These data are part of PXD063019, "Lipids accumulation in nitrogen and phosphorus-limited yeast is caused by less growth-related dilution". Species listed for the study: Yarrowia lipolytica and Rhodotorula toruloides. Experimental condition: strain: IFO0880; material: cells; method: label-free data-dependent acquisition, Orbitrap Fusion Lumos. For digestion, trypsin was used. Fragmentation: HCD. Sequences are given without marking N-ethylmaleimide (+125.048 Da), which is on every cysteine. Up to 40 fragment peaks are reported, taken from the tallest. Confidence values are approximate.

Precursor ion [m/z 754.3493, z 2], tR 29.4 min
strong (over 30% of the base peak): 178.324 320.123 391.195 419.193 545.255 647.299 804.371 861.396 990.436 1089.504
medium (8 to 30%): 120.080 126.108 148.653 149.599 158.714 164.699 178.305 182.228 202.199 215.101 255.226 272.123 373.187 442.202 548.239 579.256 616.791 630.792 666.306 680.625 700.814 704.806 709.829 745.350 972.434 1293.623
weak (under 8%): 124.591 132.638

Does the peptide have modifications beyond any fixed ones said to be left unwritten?
No modification to report.

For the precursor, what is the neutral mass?
The m/z less the proton mass (1.00728), all multiplied by 2, is 1506.684 Da.

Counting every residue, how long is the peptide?
A total of 15 residues.

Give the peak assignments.
990.436 y10; 861.396 y9; 1089.504 y11; 419.193 b4; 804.371 y8; 647.299 b6; 391.195 a4; 545.255 y11++; 320.123 internal DGF; 630.792 b12++; 745.350 p-H2O++; 666.306 b13++; 972.434 y10-H2O; 709.829 b14++; 272.123 b3; 704.806 y14++; 579.256 y6; 442.202 y5; 700.814 b14-H2O++; 215.101 b2; 120.080 Imm-F

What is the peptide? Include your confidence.
VDGFVEGPQHGHASA (0.99)